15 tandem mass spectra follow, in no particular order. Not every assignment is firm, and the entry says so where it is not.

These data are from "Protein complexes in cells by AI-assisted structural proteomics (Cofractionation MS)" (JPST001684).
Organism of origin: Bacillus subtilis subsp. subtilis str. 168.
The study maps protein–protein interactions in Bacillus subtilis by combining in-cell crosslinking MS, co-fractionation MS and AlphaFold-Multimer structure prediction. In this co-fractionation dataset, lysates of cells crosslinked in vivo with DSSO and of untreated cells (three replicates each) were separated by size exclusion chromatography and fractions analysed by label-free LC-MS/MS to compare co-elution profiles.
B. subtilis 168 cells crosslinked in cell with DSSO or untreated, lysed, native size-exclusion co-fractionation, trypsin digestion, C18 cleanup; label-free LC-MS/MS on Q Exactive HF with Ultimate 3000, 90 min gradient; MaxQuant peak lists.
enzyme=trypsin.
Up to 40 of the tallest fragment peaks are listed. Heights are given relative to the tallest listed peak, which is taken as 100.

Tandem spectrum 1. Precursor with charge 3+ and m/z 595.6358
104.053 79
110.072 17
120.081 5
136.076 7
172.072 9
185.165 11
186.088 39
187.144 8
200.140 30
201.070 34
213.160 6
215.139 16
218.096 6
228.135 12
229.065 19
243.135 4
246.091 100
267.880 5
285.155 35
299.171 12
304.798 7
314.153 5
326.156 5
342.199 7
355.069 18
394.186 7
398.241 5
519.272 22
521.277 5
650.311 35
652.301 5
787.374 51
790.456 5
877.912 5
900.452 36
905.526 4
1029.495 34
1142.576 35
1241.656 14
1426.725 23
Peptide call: MNIGQVLELHMGMAAR[Methyl]
Assignment confidence: 0.80
Interpreted peaks:
- immonium M, 104.053
- immonium H, 110.072
- internal VL-CO, 185.165
- internal GQ, 186.088
- internal NI-CO, 200.140
- internal VL, 213.160
- internal LE-CO, 215.139
- a2, 218.096
- internal NI, 228.135
- b2-NH3, 229.065
- internal LE, 243.135
- b2, 246.091
- internal NIG, 285.155
- internal IGQ, 299.171
- internal VLE, 342.199
- y7^2+, 394.186
- internal IGQV, 398.241
- y5, 519.272
- y6, 650.311
- y7, 787.374
- y8, 900.452
- y9, 1029.495
- y10, 1142.576
- y11, 1241.656
- y13, 1426.725

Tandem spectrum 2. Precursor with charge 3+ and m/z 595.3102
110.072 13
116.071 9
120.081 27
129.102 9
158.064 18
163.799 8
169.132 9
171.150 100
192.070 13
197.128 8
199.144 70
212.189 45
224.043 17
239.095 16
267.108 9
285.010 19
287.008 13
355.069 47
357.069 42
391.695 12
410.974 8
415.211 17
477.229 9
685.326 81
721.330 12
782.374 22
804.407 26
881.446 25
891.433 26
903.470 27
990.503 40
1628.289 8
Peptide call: AIRDNDPVVFLEHMK
Assignment confidence: 0.90
Interpreted peaks:
- immonium H, 110.072
- immonium F, 120.081
- y1-H2O, 129.102
- b7^2+, 391.695
- y3, 415.211
- b6, 685.326
- b7, 782.374
- y6, 804.407
- b8, 881.446
- y7, 903.470

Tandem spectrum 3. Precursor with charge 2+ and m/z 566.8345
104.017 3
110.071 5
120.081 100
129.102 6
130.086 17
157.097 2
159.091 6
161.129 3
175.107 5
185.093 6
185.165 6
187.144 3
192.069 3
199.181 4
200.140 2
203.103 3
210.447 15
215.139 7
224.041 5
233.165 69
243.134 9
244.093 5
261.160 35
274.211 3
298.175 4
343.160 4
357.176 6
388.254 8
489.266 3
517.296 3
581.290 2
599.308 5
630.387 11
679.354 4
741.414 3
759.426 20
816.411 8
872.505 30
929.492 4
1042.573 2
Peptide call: unassigned

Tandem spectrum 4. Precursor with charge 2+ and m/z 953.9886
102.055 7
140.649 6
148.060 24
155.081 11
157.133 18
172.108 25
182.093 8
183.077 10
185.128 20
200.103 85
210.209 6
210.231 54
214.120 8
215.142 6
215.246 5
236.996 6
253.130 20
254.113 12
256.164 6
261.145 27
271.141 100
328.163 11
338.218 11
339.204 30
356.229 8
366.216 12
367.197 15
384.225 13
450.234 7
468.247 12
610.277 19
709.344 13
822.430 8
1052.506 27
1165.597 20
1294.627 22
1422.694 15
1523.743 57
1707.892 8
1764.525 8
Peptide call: not identified

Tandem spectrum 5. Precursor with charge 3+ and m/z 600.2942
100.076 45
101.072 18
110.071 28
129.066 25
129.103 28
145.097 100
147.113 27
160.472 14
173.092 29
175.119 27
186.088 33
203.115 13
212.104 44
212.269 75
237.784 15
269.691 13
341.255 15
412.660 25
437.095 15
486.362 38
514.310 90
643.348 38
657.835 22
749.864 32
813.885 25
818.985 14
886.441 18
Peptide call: not identified

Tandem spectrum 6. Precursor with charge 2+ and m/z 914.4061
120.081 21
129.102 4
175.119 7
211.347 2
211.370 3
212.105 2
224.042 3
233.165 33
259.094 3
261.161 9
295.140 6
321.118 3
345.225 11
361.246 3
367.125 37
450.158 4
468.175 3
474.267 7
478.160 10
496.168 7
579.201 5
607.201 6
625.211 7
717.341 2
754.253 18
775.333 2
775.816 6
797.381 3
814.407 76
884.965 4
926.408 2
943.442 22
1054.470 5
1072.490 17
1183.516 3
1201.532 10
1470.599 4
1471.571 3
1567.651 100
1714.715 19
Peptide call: IFPN[Ammonia-loss]GDEEEPNEEGLR
Assignment confidence: 0.70
Interpreted peaks:
- immonium F, 120.081
- y1, 175.119
- internal PN, 212.105
- a2, 233.165
- internal EE, 259.094
- b2, 261.161
- y3, 345.225
- internal PN[Ammonia-loss]GD, 367.125
- y4, 474.267
- internal PN[Ammonia-loss]GDE, 496.168
- internal PN[Ammonia-loss]GDEE, 625.211
- y14-NH3^2+, 775.816
- y7-NH3, 797.381
- y7, 814.407
- y8, 943.442
- y9, 1072.490
- y10-H2O, 1183.516
- y10, 1201.532
- y13, 1470.599
- y14, 1567.651
- y15, 1714.715

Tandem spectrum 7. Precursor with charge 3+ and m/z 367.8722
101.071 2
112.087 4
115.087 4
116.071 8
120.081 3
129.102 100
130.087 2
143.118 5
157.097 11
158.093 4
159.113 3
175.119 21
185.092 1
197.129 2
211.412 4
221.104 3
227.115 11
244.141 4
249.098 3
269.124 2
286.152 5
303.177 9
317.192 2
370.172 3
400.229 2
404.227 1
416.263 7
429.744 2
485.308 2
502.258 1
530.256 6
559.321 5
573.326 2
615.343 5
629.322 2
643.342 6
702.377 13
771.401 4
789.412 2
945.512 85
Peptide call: GVSRE[Methyl]E[Methyl]IQR
Assignment confidence: 0.90
Interpreted peaks:
- immonium Q, 101.071
- immonium R-NH3, 112.087
- a2, 129.102
- b2, 157.097
- y1-NH3, 158.093
- y1, 175.119
- internal SR, 244.141
- y2-NH3, 286.152
- y2, 303.177
- b4, 400.229
- y3, 416.263
- y6^2+, 429.744
- internal SRE[Methyl]E[Methyl], 530.256
- y4, 559.321
- y5, 702.377
- y7, 945.512

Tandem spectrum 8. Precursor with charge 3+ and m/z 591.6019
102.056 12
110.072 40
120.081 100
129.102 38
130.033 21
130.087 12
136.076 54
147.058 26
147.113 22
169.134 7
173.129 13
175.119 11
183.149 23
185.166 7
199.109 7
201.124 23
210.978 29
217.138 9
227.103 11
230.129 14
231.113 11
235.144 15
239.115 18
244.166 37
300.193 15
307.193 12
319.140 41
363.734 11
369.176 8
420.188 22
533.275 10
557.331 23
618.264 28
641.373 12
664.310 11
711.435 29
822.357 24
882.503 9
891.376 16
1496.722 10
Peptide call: MRSENFGC[+71.0371]LMITHY
Assignment confidence: 0.90
Interpreted peaks:
- immonium E, 102.056
- immonium H, 110.072
- immonium F, 120.081
- immonium Y, 136.076
- y2, 319.140
- y3, 420.188
- y4, 533.275
- b5, 618.264
- y5, 664.310
- b7, 822.357

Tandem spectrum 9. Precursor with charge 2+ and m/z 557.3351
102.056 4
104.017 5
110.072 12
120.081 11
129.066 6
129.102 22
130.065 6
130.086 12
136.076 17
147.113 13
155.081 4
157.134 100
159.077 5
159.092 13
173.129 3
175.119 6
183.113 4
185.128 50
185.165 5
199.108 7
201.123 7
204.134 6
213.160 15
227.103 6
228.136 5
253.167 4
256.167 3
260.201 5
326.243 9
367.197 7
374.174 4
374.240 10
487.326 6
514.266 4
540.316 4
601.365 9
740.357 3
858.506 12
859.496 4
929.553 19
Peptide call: ALAGTVNINLK
Assignment confidence: 0.99
Interpreted peaks:
- internal AG, 129.066
- y1-H2O, 129.102
- y1-NH3, 130.086
- y1, 147.113
- a2, 157.134
- internal GT, 159.077
- internal TV-CO, 173.129
- internal TV-H2O, 183.113
- b2, 185.128
- internal TV, 201.123
- internal NI, 228.136
- b3, 256.167
- y2, 260.201
- y3, 374.240
- y4, 487.326
- y5, 601.365
- y8, 858.506
- y9, 929.553

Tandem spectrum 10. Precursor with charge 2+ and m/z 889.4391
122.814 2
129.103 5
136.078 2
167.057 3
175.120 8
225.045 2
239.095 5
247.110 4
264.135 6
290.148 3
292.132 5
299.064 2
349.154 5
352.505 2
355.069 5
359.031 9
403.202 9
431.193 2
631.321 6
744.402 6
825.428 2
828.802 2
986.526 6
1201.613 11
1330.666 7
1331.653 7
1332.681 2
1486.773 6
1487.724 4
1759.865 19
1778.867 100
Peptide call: QYGVESQE[Methyl]VLNQVDR
Assignment confidence: 0.85
Interpreted peaks:
- immonium Y, 136.078
- y1, 175.120
- a2, 264.135
- y2, 290.148
- b2, 292.132
- b3, 349.154
- b4-NH3, 431.193
- y5, 631.321
- y6, 744.402
- y14^2+, 825.428
- y8, 986.526
- y10, 1201.613
- y11, 1330.666
- y13, 1486.773

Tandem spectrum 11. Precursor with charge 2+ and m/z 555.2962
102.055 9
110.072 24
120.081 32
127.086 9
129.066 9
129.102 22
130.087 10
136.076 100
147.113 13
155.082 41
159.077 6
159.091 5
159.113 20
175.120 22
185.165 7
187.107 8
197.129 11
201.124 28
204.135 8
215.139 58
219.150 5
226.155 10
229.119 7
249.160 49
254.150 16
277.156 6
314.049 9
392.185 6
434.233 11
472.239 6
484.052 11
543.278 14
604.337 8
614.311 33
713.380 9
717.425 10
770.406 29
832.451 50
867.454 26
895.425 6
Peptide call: ELPGVAALN[Ammonia-loss]DK
Assignment confidence: 0.70
Interpreted peaks:
- a1, 102.055
- y1-H2O, 129.102
- y1-NH3, 130.087
- y1, 147.113
- a2, 215.139
- internal PGV, 254.150
- y9^2+, 434.233
- y4, 472.239
- y5, 543.278
- y6, 614.311
- y7, 713.380
- y8, 770.406
- y9, 867.454

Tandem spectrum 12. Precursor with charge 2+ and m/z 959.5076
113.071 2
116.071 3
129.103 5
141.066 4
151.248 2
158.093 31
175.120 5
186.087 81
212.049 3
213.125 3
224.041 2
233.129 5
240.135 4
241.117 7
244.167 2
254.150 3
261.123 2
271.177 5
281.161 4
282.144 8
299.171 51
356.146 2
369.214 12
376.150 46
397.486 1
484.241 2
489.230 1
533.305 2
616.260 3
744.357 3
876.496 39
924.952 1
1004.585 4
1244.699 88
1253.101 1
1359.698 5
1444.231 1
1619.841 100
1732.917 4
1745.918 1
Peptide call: NAIPYDPE[Methyl]KPFVTSGIR
Assignment confidence: 0.40
Interpreted peaks:
- a2, 158.093
- y1, 175.120
- b2, 186.087
- internal PE[Methyl]-CO, 213.125
- internal PY-CO, 233.129
- internal PE[Methyl], 241.117
- internal PY, 261.123
- a3, 271.177
- b3-H2O, 281.161
- b3-NH3, 282.144
- b3, 299.171
- internal DPE[Methyl], 356.146
- internal PE[Methyl]K, 369.214
- internal PYD, 376.150
- internal DPE[Methyl]K, 484.241
- internal IPYD, 489.230
- y5, 533.305
- internal PYDPE[Methyl], 616.260
- internal PYDPE[Methyl]K, 744.357
- y8, 876.496
- y9, 1004.585
- y11, 1244.699
- y14, 1619.841
- y15, 1732.917

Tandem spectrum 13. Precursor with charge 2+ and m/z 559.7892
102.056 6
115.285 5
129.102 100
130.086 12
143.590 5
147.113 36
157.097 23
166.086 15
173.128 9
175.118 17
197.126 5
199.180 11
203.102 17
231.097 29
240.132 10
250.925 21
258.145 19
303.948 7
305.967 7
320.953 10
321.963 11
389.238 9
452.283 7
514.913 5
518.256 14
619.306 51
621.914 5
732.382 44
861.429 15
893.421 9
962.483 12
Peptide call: GVTELTAE[Methyl]ER
Assignment confidence: 0.45
Not ruled out: GVTELTAEE[Methyl]R (0.45)
Interpreted peaks under the best match:
- immonium E, 102.056
- a2, 129.102
- b2, 157.097
- y1, 175.118
- internal TE-CO, 203.102
- internal TE, 231.097
- b3-H2O, 240.132
- b3, 258.145
- y4, 518.256
- y5, 619.306
- y6, 732.382
- y7, 861.429
- y8, 962.483

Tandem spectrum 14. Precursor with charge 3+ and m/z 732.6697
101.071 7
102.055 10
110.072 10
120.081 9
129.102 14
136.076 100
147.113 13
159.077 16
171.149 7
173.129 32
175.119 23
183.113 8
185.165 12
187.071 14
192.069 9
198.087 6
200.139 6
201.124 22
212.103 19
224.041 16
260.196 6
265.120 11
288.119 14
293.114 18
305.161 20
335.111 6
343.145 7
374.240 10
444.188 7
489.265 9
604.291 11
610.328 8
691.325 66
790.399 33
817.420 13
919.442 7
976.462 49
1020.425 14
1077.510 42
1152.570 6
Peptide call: YKPN[-17.0265]MTC[+71.0371]QVTGEVSDDNLK
Assignment confidence: 0.30
Not ruled out: YKPNMTC[+71.0371]Q[-17.0265]VTGEVSDDNLK (0.05)
Interpreted peaks under the best match:
- immonium Q, 101.071
- immonium E, 102.055
- y1-H2O, 129.102
- immonium Y, 136.076
- y1, 147.113
- internal TG, 159.077
- internal VT-CO, 173.129
- internal VT-H2O, 183.113
- internal GE, 187.071
- internal VT, 201.124
- y2, 260.196
- internal TGE, 288.119
- y3, 374.240
- y4, 489.265
- y5, 604.291
- y6, 691.325
- y7, 790.399
- y8, 919.442
- y9, 976.462
- b8, 1020.425
- y10, 1077.510

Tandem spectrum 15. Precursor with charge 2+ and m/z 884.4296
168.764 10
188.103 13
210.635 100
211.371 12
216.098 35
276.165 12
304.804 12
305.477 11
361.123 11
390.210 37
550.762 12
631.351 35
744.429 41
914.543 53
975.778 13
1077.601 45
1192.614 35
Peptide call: NTDGSTDYGILQINSR[Methyl]
Assignment confidence: 0.85
Interpreted peaks:
- a2, 188.103
- b2, 216.098
- y2, 276.165
- y3, 390.210
- y5, 631.351
- y6, 744.429
- y8, 914.543
- y9, 1077.601
- y10, 1192.614